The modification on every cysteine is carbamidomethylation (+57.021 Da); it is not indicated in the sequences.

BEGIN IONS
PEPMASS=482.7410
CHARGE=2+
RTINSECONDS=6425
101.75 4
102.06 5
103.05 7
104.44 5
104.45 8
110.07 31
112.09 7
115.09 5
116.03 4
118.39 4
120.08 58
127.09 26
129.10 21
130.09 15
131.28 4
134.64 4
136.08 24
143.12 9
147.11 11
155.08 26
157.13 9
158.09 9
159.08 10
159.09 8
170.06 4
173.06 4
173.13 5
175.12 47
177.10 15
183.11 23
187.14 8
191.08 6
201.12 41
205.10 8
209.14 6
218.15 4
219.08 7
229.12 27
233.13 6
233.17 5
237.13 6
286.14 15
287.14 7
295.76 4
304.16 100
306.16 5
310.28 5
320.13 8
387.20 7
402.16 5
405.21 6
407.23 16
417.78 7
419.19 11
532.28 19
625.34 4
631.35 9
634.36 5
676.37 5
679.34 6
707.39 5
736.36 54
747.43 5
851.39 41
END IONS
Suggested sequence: LDGFIDER [0.99]
Modified residues: none
Molecular formula: C42H65N11O15
Calculated mass: 963.4662 Da
Cleavages seen: 7 of 7
Organism: Bordetella bronchiseptica
Observed mass: 963.467 Da
Marked peaks:
* 304.16 = y2
* 120.08 = F immonium
* 736.36 = y6
* 175.12 = y1
* 201.12 = a2
* 851.39 = y7
* 229.12 = b2
* 532.28 = y4
* 286.14 = b3
* 177.10 = int GF-CO
* 419.19 = y3
* 158.09 = y1-NH3
* 320.13 = int DGF
* 205.10 = int GF
* 287.14 = y2-NH3
* 112.09 = R-NH3 immonium
* 679.34 = y5
* 402.16 = y3-NH3
* 102.06 = E immonium
* 173.06 = int DG

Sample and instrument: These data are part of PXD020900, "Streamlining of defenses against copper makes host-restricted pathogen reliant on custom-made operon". The sample material stems from Bordetella bronchiseptica. Conditions of this sample: material: cells; medium: Stainer-Scholte medium. The sample was digested using trypsin. Data acquired on Q Exactive.